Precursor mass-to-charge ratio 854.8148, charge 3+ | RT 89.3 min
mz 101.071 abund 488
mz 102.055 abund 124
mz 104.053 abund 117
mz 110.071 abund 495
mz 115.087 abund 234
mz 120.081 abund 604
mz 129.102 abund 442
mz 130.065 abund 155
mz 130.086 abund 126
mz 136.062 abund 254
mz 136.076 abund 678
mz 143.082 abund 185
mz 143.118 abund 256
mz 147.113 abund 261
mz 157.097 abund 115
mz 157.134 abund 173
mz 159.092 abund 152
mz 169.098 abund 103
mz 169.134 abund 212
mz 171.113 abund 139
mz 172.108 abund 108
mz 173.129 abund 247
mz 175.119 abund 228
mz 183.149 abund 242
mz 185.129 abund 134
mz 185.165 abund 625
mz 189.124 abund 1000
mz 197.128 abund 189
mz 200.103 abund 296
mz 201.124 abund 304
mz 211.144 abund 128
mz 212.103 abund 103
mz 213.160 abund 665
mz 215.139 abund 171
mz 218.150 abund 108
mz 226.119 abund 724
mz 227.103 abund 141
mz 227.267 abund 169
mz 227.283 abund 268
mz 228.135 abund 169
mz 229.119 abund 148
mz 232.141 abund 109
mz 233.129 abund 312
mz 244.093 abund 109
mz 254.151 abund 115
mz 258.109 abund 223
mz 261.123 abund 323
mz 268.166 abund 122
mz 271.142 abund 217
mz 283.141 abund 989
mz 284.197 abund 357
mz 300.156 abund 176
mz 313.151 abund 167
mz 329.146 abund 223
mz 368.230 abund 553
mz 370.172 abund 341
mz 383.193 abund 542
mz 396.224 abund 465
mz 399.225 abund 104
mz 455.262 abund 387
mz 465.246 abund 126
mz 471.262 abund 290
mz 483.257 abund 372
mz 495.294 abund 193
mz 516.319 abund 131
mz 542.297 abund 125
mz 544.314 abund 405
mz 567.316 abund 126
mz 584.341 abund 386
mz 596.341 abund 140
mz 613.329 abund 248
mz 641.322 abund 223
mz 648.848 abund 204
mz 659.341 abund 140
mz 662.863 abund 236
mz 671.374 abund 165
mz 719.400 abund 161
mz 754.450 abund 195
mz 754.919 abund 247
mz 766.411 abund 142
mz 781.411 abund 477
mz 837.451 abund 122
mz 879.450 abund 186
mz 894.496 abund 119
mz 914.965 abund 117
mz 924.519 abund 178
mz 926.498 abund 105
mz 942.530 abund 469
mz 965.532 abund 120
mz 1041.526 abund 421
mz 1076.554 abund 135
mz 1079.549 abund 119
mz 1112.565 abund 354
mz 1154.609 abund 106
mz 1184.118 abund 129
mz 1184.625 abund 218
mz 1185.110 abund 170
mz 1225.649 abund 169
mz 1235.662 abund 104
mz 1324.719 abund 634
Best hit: VIAPYPLSTPVADIAAQALSPQGIVA (fairly confident)
PTMs: none | Formula: C118H192N28O35 | Monoisotopic mass: 2561.4105 Da | Mass error: +4.7 ppm | Share of listed intensity explained: 40% | Backbone bonds with an ion: 9 of 25 | Neutral mass: 2561.423 Da | Cleavage: one end was not made by the enzyme | Residues whose order the peaks leave open: V1-I2, P4-Y5, P6-L7, S8-T9, P10-D13, I14-L19, P21-I24, V25-A26
Annotation: 101.071 is immonium Q; 136.076 is immonium Y; 171.113 is y2-H2O; 185.165 is a2; 189.124 is y2; 213.160 is b2; 268.166 is internal PVA; 271.142 is internal AAQ; 283.141 is internal PQG; 284.197 is b3; 300.156 is internal ADI; 313.151 is internal SPQ; 370.172 is internal SPQG; 383.193 is internal PVAD; 396.224 is internal PQGI; 399.225 is internal PLST; 471.262 is internal PYPL; 495.294 is internal PQGIV; 516.319 is a5; 544.314 is b5; 567.316 is y6-NH3; 584.341 is y6; 659.341 is internal PYPLST; 671.374 is y7; 754.450 is b7; 924.519 is b9-H2O; 942.530 is b9; 1324.719 is b13

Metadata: Digestion of the proteins employed trypsin. For these spectra the fragmentation method was HCD.